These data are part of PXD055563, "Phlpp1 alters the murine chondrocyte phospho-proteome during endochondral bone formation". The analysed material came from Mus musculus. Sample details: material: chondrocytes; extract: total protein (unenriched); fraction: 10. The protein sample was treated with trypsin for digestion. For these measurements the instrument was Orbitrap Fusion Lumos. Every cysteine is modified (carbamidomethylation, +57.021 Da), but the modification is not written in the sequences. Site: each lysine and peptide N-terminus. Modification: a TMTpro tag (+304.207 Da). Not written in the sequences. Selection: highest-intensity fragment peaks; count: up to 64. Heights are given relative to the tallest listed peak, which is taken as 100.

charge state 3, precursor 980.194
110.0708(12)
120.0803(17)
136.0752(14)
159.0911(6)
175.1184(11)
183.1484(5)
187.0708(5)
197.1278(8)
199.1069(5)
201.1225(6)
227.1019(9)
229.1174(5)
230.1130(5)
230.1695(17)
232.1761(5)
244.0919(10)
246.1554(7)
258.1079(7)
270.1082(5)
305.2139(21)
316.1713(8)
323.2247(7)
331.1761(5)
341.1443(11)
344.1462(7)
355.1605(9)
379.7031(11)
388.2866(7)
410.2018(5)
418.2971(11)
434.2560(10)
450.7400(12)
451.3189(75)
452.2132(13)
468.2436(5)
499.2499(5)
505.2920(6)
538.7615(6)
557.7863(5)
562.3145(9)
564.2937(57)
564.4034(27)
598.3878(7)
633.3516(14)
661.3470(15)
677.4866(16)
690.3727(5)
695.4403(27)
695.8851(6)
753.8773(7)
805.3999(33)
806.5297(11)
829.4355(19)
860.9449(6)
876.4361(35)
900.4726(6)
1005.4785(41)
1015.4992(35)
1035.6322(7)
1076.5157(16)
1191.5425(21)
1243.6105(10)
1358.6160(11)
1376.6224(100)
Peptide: EAGAGDAEADQGIAMLVTQELLK (99%)
Calculated mass: 2937.5614 Da
Explained intensity: 52%
Taxon: Mus musculus
Order taken from the database: Q11-G12, I13-V17, T18-Q19
Fragment assignments:
1376.6224	b12
451.3189	y1
1005.4785	b8
876.4361	b7
805.3999	b6
564.4034	y2
1191.5425	b10
305.2139	tag ion
1076.5157	b9
677.4866	y3
633.3516	b4
806.5297	y4
1358.6160	b12-18
434.2560	b1
244.0919	int DQ
562.3145	b3
1035.6322	y6
258.1079	int QE
505.2920	b2
201.1225	int VT
690.3727	b5
187.0708	int DA
230.1130	int TQ